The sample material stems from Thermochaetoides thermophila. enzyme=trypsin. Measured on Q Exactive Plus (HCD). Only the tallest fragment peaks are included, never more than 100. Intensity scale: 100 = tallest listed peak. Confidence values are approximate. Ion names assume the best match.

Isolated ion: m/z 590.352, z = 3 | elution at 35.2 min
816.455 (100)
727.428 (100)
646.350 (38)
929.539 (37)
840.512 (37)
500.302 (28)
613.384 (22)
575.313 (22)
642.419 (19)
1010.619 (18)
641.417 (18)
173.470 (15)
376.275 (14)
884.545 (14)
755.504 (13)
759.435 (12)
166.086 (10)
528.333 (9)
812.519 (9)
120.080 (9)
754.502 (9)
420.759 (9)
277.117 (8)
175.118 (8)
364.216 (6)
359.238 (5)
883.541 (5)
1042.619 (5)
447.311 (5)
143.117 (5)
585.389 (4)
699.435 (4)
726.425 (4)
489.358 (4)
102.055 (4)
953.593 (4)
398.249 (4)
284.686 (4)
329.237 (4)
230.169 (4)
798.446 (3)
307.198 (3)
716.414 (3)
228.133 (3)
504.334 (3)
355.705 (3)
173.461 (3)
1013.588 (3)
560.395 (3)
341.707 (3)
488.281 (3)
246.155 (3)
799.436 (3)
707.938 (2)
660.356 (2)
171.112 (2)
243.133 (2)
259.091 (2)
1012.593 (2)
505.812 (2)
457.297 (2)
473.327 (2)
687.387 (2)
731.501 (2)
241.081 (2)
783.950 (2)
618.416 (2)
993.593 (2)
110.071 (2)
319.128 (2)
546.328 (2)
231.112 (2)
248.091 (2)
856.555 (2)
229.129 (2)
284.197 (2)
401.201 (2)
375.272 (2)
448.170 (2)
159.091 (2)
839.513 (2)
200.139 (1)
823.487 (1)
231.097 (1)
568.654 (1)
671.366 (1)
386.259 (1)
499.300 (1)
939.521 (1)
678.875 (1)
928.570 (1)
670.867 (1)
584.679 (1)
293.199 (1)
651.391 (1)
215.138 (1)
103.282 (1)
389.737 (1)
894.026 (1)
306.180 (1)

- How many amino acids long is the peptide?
  15 residues long.

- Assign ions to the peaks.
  [(175.118, "y1"), (246.155, "y2"), (359.238, "y3"), (488.281, "y4"), (575.313, "y5"), (646.350, "y6"), (759.435, "y7"), (816.455, "y8"), (929.539, "y9"), (1042.619, "y10"), (329.237, "b1"), (386.259, "b2"), (500.302, "b3"), (613.384, "b4"), (727.428, "b5"), (840.512, "b6"), (953.593, "b7"), (1010.619, "b8"), (229.129, "y2-NH3"), (798.446, "y8-H2O"), (823.487, "b6-NH3"), (993.593, "b8-NH3"), (585.389, "a4"), (699.435, "a5"), (812.519, "a6"), (584.679, "p-NH3^3+"), (143.117, "internal LG-CO"), (171.112, "internal LG"), (200.139, "internal NL-CO"), (215.138, "internal EL-CO"), (228.133, "internal NL"), (243.133, "internal EL"), (284.197, "internal ILG"), (401.201, "internal IASE"), (102.055, "Imm-E"), (230.169, "intact tag")]

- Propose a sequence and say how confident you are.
  (+229.16)-VGNLNILGIASELAR
Probability correct: 99%

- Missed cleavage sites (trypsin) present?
  No missed sites.

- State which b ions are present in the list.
  b1, b2, b3, b4, b5, b6, b7 and b8.